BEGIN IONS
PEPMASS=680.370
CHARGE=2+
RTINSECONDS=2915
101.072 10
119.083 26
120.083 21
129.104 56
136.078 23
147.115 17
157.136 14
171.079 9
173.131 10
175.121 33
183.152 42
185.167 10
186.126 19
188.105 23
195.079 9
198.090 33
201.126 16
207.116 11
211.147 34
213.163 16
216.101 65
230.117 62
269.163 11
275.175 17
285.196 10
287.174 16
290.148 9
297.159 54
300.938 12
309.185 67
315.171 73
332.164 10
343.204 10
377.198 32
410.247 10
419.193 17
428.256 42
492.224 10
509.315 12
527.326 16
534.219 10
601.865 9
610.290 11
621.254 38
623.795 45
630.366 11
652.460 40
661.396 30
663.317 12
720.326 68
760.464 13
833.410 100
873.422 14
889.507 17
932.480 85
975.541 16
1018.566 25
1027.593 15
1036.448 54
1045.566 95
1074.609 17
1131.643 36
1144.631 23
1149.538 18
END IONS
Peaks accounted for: y1 (175.121); y2 (290.148); y3 (419.193); y4 (534.219); y5 (621.254); y6 (720.326); y7 (833.410); y8 (932.480); y9 (1045.566); y10 (1144.631); b2 (216.101); b3 (315.171); b4 (428.256); b5 (527.326); b2-H2O (198.090); b3-H2O (297.159); b4-H2O (410.247); b5-H2O (509.315); a2 (188.105); a3 (287.174); internal-TV-CO (173.131); internal-VL-CO (185.167); internal-TV (201.126); internal-VL (213.163)
Likeliest peptide: NTVLVIVSDEDR
Certainty: 0.99
Other contenders: n/a
Formula: C57H98N16O22
Calculated mass: 1358.7042 Da
Matched intensity: 49%
Precursor neutral mass: 1358.725 Da
Residues whose order the peaks leave open: N1-T2

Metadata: Experimental condition: material: bacterial cells; medium: meat simulation medium; time: exponential growth phase. Proteins were digested with trypsin. These are HCD spectra acquired on Q Exactive HF-X.